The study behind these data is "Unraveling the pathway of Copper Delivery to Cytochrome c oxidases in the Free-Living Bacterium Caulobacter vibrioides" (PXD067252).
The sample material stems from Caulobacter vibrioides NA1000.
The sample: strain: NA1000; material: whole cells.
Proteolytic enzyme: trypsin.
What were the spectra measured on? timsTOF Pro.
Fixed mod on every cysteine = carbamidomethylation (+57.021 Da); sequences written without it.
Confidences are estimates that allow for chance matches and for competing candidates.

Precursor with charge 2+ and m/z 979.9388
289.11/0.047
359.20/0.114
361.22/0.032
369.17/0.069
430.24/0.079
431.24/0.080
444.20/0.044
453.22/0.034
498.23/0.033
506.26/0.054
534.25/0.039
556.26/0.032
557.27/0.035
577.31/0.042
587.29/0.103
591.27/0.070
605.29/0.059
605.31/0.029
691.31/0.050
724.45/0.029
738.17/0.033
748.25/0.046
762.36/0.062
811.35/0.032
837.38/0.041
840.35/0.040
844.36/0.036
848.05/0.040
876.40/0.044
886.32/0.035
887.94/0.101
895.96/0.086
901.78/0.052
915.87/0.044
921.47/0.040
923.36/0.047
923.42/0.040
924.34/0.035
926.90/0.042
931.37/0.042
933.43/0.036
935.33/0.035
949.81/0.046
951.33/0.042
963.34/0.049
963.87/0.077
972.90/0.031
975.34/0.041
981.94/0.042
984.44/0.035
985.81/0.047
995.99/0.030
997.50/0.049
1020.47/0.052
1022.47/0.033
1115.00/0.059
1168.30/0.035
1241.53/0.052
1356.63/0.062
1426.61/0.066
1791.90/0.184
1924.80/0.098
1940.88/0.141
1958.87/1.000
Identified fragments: 359.20 (y(3)+) | 430.24 (y(4)+) | 691.31 (y(6)+) | 762.36 (y(7)+) | 876.40 (y(8)+) | 933.43 (y(9)+) | 1020.47 (y(10)+) | 837.38 (y(16)++) | 534.25 (b(5)+) | 605.29 (b(6)+) | 369.17 (b(4)-H2O+) | 587.29 (b(6)-H2O+) | 1958.87 (precursor+)
Sequences that fit:
1. EGVTFANGYSGNATCAPSR | 0.99
Mods: only the fixed ones
Chemical formula: C81H123N25O30S
Theoretical neutral mass: 1957.8588 Da
Error: +2.1 ppm
Explained intensity: 40%
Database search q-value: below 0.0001
Protein: Arylsulfatase family protein (CCNA_01230, A0A0H3C7G1)
Protein positions: 101-119
Organism: Caulobacter vibrioides
Precursor neutral mass: 1957.863 Da
Residues whose order the peaks leave open: E1-V3, T4-F5, N7-Y9, T14-C15, P17-R19